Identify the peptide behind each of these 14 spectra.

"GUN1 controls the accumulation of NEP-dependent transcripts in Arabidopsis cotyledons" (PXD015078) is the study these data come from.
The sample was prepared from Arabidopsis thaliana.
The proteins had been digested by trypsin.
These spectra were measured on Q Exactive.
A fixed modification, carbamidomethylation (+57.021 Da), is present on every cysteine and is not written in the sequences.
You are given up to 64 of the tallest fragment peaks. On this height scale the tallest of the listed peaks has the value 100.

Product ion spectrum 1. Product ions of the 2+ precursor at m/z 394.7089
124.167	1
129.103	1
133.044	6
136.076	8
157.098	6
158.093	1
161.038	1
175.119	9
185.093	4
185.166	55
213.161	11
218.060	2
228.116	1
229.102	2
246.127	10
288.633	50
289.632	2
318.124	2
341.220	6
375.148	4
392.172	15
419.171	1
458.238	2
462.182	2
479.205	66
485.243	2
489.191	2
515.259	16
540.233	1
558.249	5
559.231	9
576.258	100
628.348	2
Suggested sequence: IVPSGCR
Confidence: 98%
Calculated monoisotopic mass: 787.4011 Da
Error: +2.8 ppm
Bond coverage: 4 of 6
Measured neutral mass: 787.403 Da
Matched peaks: 133.04 (imm C(cam)), 157.10 (internal PS-CO), 158.09 (y1-NH3), 175.12 (y1), 185.09 (internal PS), 185.17 (a2), 213.16 (b2), 218.06 (internal GC), 288.63 (y5(2+)), 318.12 (y2-NH3), 375.15 (y3-NH3), 392.17 (y3), 462.18 (y4-NH3), 479.21 (y4), 558.25 (y5-H2O), 559.23 (y5-NH3), 576.26 (y5)

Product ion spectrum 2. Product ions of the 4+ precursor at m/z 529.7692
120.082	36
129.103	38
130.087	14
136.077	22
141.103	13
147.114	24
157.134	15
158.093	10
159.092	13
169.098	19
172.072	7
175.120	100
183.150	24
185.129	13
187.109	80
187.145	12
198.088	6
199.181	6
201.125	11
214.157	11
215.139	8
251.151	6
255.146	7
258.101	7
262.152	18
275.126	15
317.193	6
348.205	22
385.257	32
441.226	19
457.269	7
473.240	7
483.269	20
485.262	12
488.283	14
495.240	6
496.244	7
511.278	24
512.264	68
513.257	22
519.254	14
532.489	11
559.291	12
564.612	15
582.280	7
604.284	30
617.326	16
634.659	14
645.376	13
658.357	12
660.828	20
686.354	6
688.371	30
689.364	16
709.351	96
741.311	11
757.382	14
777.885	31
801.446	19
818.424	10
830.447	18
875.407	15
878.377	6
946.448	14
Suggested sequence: DVPIHHPLSELSDREESR
Confidence: 99%
Calculated monoisotopic mass: 2115.0345 Da
Error: +6.2 ppm
Bond coverage: 9 of 17
Measured neutral mass: 2115.048 Da
Matched peaks: 158.09 (y1-NH3), 175.12 (y1), 187.11 (a2), 262.15 (y2), 348.21 (internal PIH), 473.24 (y12(3+)), 485.26 (internal PIHH), 496.24 (y8(2+)), 564.61 (y14(3+)), 604.28 (y10(2+)), 634.66 (y16(3+)), 660.83 (y11(2+)), 709.35 (y12(2+)), 777.89 (y13(2+))

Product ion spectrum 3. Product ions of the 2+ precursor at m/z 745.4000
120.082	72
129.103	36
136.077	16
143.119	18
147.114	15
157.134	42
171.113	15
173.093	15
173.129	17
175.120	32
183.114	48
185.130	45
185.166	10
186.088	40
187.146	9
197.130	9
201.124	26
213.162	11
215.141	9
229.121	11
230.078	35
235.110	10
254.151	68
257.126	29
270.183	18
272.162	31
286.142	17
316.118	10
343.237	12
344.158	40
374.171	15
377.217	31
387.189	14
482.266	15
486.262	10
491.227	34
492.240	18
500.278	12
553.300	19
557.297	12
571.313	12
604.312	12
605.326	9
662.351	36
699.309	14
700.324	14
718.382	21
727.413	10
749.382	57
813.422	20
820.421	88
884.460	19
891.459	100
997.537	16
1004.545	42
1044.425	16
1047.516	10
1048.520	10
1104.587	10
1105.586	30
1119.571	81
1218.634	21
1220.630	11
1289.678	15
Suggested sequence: VTAVDLAASGIDTTR
Confidence: 99%
Calculated monoisotopic mass: 1488.7784 Da
Error: +4.7 ppm
Bond coverage: 12 of 14
Measured neutral mass: 1488.785 Da
Matched peaks: 143.12 (internal AV-CO), 157.13 (internal LA-CO), 171.11 (internal AV), 173.09 (internal TA), 173.13 (a2), 175.12 (y1), 183.11 (b2-H2O), 185.13 (internal LA), 201.12 (b2), 229.12 (internal DL), 254.15 (b3-H2O), 272.16 (b3), 286.14 (internal AVD), 377.22 (y3), 387.19 (internal TAVD), 486.26 (b5), 492.24 (y4), 605.33 (y5), 662.35 (y6), 749.38 (y7), 820.42 (y8), 891.46 (y9), 1004.55 (y10), 1119.57 (y11), 1218.63 (y12), 1289.68 (y13)

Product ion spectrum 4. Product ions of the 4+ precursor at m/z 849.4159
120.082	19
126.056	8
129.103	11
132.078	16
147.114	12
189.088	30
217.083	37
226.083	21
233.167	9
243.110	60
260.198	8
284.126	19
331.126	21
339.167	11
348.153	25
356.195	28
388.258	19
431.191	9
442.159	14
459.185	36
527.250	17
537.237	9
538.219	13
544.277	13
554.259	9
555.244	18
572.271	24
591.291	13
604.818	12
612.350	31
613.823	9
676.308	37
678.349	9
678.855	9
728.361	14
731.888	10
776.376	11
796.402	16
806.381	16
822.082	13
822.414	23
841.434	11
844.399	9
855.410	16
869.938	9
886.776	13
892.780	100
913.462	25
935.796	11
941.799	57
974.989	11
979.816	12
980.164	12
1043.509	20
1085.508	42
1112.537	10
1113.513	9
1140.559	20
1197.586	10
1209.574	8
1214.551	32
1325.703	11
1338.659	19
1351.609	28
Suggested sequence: SENQLFPDAIGHHIQGVTVHEGDWDSHGAIK
Confidence: 99%
Calculated monoisotopic mass: 3393.6127 Da
Error: +6.4 ppm
Bond coverage: 18 of 30
Measured neutral mass: 3393.634 Da
Matched peaks: 120.08 (imm F), 129.10 (y1-H2O), 147.11 (y1), 189.09 (a2), 217.08 (b2), 243.11 (internal NQ), 260.20 (y2), 284.13 (internal PDA), 331.13 (b3), 356.20 (internal NQL), 388.26 (y4), 431.19 (a4), 442.16 (b4-NH3), 459.19 (b4), 544.28 (a5), 554.26 (b5-H2O), 555.24 (b5-NH3), 572.27 (b5), 591.29 (internal PDAIGH), 612.35 (y6), 676.31 (y12(2+)), 776.38 (y14(2+)), 822.08 (y23(3+)), 822.41 (y23(3+) iso1), 892.78 (y25(3+)), 913.46 (y8), 941.80 (y26(3+)), 974.99 (y18(2+)), 1043.51 (y19(2+)), 1085.51 (y10), 1140.56 (y21(2+)), 1214.55 (y11), 1338.66 (y25(2+)), 1351.61 (y12)

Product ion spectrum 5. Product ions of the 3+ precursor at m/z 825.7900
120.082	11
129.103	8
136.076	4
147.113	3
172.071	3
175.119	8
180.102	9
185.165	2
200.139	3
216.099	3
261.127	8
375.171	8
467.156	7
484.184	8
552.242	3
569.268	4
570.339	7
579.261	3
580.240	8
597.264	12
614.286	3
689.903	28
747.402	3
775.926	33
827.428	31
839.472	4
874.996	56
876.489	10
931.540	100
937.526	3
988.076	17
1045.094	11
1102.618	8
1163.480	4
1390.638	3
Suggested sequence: GNTNNIIVVGDVANVRPTIQQPR
Confidence: 90%
Calculated monoisotopic mass: 2474.3354 Da
Error: +5.2 ppm
Bond coverage: 10 of 22
Measured neutral mass: 2474.348 Da
Matched peaks: 172.07 (b2), 175.12 (y1), 216.10 (internal NT), 484.18 (b5-NH3), 597.26 (b6-NH3), 614.29 (b6), 689.90 (y12(2+)), 747.40 (y13(2+)), 775.93 (y14(2+)), 839.47 (y7), 875.00 (y16(2+)), 931.54 (y17(2+)), 988.08 (y18(2+)), 1045.09 (y19(2+))

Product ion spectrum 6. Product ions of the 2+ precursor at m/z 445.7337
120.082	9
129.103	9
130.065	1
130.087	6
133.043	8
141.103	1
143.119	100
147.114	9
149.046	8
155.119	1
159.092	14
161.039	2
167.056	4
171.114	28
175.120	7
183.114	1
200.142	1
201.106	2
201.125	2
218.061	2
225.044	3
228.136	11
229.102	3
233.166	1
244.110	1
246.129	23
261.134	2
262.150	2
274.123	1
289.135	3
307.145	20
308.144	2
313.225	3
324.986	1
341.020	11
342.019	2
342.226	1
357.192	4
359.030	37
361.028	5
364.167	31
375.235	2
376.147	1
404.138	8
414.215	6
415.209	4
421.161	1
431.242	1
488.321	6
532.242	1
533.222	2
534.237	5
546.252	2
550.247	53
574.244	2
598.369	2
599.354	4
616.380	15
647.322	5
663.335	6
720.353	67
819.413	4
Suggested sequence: AVGIWGCK
Confidence: 99%
Calculated monoisotopic mass: 889.4480 Da
Error: +5.4 ppm
Bond coverage: 6 of 7
Protein: Large ribosomal subunit protein eL43y (RPL37AC, Q8RXU5)
Species: Arabidopsis thaliana
Measured neutral mass: 889.453 Da
Matched peaks: 129.10 (y1-H2O), 130.09 (y1-NH3), 133.04 (imm C(cam)), 143.12 (a2), 147.11 (y1), 159.09 (imm W), 171.11 (b2), 200.14 (a3), 218.06 (internal GC), 228.14 (b3), 244.11 (internal WG), 289.14 (y2-H2O), 307.15 (y2), 357.19 (internal GIW), 364.17 (y3), 404.14 (internal WGC), 414.22 (internal GIWG), 533.22 (y4-NH3), 550.25 (y4), 663.34 (y5), 720.35 (y6)

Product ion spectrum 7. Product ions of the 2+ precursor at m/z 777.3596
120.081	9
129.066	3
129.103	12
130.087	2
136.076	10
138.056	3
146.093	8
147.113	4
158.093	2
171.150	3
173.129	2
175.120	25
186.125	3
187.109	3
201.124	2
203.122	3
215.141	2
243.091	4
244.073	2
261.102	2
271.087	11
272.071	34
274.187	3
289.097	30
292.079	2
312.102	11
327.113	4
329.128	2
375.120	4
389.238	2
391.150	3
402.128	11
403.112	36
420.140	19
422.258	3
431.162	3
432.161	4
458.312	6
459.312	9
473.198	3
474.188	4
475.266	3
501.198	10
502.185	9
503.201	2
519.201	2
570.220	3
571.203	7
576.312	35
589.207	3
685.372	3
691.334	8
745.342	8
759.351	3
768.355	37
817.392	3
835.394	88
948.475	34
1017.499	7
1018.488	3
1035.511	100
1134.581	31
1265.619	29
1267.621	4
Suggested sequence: QCMVSLGSDTGGSVR
Confidence: 99%
Calculated monoisotopic mass: 1552.6974 Da
Error: +4.7 ppm
Bond coverage: 10 of 14
Protein: Glutamyl-tRNA(Gln) amidotransferase subunit A, chloroplastic/mitochondrial (GATA, Q9LI77)
Species: Arabidopsis thaliana
Measured neutral mass: 1552.705 Da
Matched peaks: 158.09 (y1-NH3), 173.13 (internal SL-CO), 175.12 (y1), 187.11 (internal VS), 201.12 (internal SL), 261.10 (a2), 271.09 (b2-H2O), 272.07 (b2-NH3), 274.19 (y2), 289.10 (b2), 292.08 (internal CM), 391.15 (internal CMV), 402.13 (b3-H2O), 403.11 (b3-NH3), 420.14 (b3), 475.27 (y5), 501.20 (b4-H2O), 502.19 (b4-NH3), 519.20 (b4), 576.31 (y6), 589.21 (b5-NH3), 691.33 (y7), 768.36 (precursor-H2O(2+)), 817.39 (y9-H2O), 835.39 (y9), 948.48 (y10), 1017.50 (y11-H2O), 1018.49 (y11-NH3), 1035.51 (y11), 1134.58 (y12), 1265.62 (y13)

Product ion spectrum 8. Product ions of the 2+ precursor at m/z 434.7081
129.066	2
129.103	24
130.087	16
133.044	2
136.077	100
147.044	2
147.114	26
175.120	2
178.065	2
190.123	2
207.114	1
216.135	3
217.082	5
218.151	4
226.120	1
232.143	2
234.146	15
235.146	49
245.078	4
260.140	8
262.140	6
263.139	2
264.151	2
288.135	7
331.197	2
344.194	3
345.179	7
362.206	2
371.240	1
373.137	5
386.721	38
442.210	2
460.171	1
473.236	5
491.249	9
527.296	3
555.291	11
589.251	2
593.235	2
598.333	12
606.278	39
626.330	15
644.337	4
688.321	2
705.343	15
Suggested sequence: YVDEQSK
Confidence: 99%
Calculated monoisotopic mass: 867.3974 Da
Error: +4.9 ppm
Bond coverage: 6 of 6
Measured neutral mass: 867.402 Da
Matched peaks: 129.10 (y1-H2O), 130.09 (y1-NH3), 136.08 (imm Y), 147.11 (y1), 216.14 (y2-H2O), 217.08 (internal DE-CO), 234.15 (y2), 235.15 (a2), 245.08 (internal DE), 263.14 (b2), 344.19 (y3-H2O), 345.18 (y3-NH3), 362.21 (y3), 373.14 (internal DEQ), 460.17 (internal DEQS), 473.24 (y4-H2O), 491.25 (y4), 589.25 (y5-NH3), 606.28 (y5), 688.32 (y6-NH3), 705.34 (y6)

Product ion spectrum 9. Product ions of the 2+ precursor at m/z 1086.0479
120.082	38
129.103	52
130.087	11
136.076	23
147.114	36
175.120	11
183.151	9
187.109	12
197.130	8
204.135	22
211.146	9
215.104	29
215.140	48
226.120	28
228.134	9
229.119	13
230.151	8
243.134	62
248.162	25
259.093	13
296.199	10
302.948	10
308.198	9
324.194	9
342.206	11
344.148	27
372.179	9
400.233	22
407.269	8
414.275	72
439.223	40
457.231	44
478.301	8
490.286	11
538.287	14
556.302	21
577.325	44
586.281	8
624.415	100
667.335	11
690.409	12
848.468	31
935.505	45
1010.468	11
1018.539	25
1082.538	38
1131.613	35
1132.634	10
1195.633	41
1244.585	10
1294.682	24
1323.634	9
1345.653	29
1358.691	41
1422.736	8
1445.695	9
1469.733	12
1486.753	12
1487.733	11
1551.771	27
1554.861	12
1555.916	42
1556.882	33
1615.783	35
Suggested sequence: ELVDVEQYLM[Oxidation]SGTLSEITK
Confidence: 99%
Calculated monoisotopic mass: 2170.0715 Da
Error: +4.5 ppm
Bond coverage: 15 of 18
Measured neutral mass: 2170.081 Da
Matched peaks: 129.10 (y1-H2O), 130.09 (y1-NH3), 136.08 (imm Y), 147.11 (y1), 187.11 (internal VD-CO), 215.10 (internal VD), 215.14 (a2), 229.12 (internal VE), 230.15 (y2-H2O), 243.13 (b2), 248.16 (y2), 324.19 (b3-H2O), 342.21 (b3), 344.15 (internal DVE), 439.22 (b4-H2O), 457.23 (b4), 490.29 (y4), 538.29 (b5-H2O), 556.30 (b5), 577.33 (y5), 667.34 (b6-H2O), 690.41 (y6), 848.47 (y8), 935.51 (y9), 1082.54 (y10), 1195.63 (y11), 1323.63 (b11), 1358.69 (y12), 1469.73 (y13-NH3), 1486.75 (y13), 1615.78 (y14)

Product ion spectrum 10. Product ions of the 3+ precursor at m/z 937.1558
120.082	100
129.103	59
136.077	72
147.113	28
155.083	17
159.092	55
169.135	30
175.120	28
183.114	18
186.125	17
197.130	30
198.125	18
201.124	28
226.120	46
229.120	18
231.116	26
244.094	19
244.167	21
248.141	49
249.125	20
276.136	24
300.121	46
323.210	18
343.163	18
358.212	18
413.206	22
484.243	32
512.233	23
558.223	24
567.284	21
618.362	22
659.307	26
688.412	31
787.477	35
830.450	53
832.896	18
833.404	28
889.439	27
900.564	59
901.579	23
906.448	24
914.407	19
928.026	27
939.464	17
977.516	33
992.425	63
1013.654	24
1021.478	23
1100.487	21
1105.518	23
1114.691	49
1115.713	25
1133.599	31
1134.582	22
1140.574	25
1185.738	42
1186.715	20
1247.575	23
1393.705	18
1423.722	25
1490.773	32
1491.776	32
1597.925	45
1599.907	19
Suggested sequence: YEGKPFLAQVWPGPVYFPDFLNPK
Confidence: 90%
Calculated monoisotopic mass: 2808.4316 Da
Error: +5.0 ppm
Bond coverage: 10 of 23
Measured neutral mass: 2808.446 Da
Matched peaks: 120.08 (imm F), 129.10 (y1-H2O), 136.08 (imm Y), 147.11 (y1), 159.09 (imm W), 244.17 (y2), 358.21 (y3), 618.36 (y5), 830.45 (y7), 889.44 (b8-NH3), 977.52 (y8), 1133.60 (b10), 1140.57 (y9), 1393.71 (y12), 1490.77 (y13), 1491.78 (y13 iso1)

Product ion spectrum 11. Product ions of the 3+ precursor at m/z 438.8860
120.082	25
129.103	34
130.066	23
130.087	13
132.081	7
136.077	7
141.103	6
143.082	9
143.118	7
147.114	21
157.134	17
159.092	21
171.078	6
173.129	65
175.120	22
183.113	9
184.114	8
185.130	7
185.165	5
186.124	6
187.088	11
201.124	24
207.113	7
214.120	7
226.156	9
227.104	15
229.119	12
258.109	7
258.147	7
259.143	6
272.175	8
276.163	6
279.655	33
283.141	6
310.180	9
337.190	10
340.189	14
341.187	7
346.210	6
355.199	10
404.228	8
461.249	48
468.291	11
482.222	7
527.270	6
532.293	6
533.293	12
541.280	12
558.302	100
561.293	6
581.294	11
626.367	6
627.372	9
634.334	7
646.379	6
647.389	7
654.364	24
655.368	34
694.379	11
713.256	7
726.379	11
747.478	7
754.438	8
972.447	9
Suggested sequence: SLAADMDDHVLK
Confidence: 90%
Calculated monoisotopic mass: 1313.6286 Da
Error: +5.8 ppm
Bond coverage: 4 of 11
Protein: MLP-like protein 328 (MLP328, Q9ZVF3)
Species: Arabidopsis thaliana
Measured neutral mass: 1313.636 Da
Matched peaks: 129.10 (y1-H2O), 130.09 (y1-NH3), 147.11 (y1), 173.13 (a2), 183.11 (b2-H2O), 201.12 (b2), 726.38 (y6), 972.45 (y8)

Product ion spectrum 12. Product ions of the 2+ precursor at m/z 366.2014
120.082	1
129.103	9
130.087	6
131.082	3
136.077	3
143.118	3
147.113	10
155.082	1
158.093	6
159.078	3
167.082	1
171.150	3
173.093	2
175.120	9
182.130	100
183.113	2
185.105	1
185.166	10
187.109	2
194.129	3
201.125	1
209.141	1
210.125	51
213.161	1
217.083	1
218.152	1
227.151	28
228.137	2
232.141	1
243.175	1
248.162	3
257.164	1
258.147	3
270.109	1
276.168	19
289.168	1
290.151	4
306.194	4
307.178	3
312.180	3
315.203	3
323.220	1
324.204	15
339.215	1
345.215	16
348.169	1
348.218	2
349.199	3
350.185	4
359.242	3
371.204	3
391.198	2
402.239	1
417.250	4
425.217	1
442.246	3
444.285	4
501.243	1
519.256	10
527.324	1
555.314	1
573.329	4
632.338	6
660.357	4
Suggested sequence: ASEVPTK
Confidence: 90%
Calculated monoisotopic mass: 730.3861 Da
Error: +2.9 ppm
Bond coverage: 6 of 6
Measured neutral mass: 730.388 Da
Matched peaks: 129.10 (y1-H2O), 130.09 (y1-NH3), 131.08 (a2), 147.11 (y1), 159.08 (b2), 248.16 (y2), 270.11 (b3-H2O), 345.22 (y3), 444.29 (y4), 555.31 (y5-H2O), 573.33 (y5), 660.36 (y6)

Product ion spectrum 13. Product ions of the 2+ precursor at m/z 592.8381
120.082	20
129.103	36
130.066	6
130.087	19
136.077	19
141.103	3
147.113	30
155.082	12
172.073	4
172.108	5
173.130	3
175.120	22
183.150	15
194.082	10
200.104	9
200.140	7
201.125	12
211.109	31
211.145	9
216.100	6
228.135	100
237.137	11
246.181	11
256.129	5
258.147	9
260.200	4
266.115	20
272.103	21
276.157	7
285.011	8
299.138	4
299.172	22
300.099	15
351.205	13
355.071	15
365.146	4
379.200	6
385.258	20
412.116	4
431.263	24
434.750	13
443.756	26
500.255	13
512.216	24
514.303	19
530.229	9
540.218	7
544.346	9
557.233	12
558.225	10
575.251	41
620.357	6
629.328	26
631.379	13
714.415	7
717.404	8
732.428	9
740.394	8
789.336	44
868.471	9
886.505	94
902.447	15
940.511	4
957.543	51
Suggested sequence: VQAPGTSIGNLK
Confidence: 99%
Calculated monoisotopic mass: 1183.6561 Da
Error: +4.7 ppm
Bond coverage: 8 of 11
Measured neutral mass: 1183.662 Da
Matched peaks: 129.10 (y1-H2O), 130.09 (y1-NH3), 147.11 (y1), 155.08 (internal PG), 172.07 (internal GN), 172.11 (internal QA-CO), 173.13 (internal SI-CO), 200.10 (internal QA), 200.14 (a2), 201.13 (internal SI), 211.11 (b2-NH3), 228.14 (b2), 256.13 (internal PGT), 258.15 (internal SIG), 260.20 (y2), 299.17 (b3), 379.20 (b4-NH3), 431.26 (y4), 434.75 (y9-H2O(2+)), 443.76 (y9(2+)), 544.35 (y5), 631.38 (y6), 714.42 (y7-H2O), 732.43 (y7), 886.51 (y9), 940.51 (y10-NH3), 957.54 (y10)

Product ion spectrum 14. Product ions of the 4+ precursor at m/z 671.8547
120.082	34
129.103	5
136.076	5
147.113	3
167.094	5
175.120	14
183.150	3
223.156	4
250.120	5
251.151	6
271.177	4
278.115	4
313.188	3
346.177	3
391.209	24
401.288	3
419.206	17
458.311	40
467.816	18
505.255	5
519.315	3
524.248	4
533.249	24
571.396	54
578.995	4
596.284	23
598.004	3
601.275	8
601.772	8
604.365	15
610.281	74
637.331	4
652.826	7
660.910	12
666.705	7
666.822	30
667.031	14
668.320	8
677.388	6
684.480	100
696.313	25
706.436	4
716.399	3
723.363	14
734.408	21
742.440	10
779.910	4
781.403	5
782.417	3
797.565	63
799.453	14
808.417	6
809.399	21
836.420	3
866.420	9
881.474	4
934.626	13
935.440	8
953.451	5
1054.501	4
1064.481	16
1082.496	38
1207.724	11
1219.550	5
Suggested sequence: TPFVDYLKPIIADGDTGFGGTTATVK
Confidence: 90%
Calculated monoisotopic mass: 2683.3745 Da
Error: +5.7 ppm
Bond coverage: 7 of 25
Measured neutral mass: 2683.390 Da
Matched peaks: 120.08 (imm F), 129.10 (y1-H2O), 136.08 (imm Y), 147.11 (y1), 346.18 (b3), 519.32 (y5), 677.39 (y7), 716.40 (y8-H2O), 734.41 (y8), 836.42 (b7), 881.47 (y9)